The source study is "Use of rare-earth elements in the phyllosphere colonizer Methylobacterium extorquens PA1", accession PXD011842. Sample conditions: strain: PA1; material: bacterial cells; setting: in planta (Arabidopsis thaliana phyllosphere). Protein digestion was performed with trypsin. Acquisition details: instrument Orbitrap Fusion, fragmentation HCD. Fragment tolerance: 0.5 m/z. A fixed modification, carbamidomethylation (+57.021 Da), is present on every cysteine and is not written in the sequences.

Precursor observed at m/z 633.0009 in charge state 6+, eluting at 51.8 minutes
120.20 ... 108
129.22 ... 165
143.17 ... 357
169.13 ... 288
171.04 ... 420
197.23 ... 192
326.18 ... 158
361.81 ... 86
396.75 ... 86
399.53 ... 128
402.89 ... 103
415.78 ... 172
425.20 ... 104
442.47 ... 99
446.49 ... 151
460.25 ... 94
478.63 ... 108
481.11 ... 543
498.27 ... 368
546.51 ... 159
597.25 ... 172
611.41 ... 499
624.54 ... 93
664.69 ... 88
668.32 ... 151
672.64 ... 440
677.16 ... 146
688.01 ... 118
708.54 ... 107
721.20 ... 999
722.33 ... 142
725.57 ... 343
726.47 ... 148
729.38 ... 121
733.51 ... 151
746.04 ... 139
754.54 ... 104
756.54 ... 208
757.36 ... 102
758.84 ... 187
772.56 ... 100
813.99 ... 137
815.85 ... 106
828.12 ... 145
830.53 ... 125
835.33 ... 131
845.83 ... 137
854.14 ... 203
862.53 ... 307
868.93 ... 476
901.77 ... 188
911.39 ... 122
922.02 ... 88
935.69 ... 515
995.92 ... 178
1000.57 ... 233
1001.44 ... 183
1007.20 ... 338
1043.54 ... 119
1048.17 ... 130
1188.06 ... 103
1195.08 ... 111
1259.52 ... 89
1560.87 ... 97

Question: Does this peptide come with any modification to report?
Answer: Negative.

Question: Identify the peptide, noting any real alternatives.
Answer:
- AVVPVEAKPVTVTGADRTYDPDAPGGRPLHDLPPER	0.99

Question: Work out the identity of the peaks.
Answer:
143.17,a2+
171.04,b2+
446.49,b9++
498.27,y4+
546.51,b11++
611.41,y5+
668.32,y18+++
672.64,y12++
721.20,y13++
756.54,y14++
813.99,y15++
815.85,y22+++
862.53,y16++ or y24-H2O+++
901.77,y25+++ or b27-H2O+++
1000.57,y28+++
1188.06,y21++

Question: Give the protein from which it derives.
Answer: DUF3618 domain-containing protein (BK022_06145, A0A1S1PBI9), residues 91 to 126.

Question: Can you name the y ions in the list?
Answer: y4, y5, y12, y13, y14, y15, y18, y21, y22 and y28.

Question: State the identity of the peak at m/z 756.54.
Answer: The ion y14++ gives the peak at m/z 756.54; it corresponds to the last 14 residues (APGGRPLHDLPPER), charge 2+.

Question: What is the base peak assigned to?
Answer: m/z: 721.20 | Ion: y13++ | Description: the last 13 residues (PGGRPLHDLPPER), charge 2+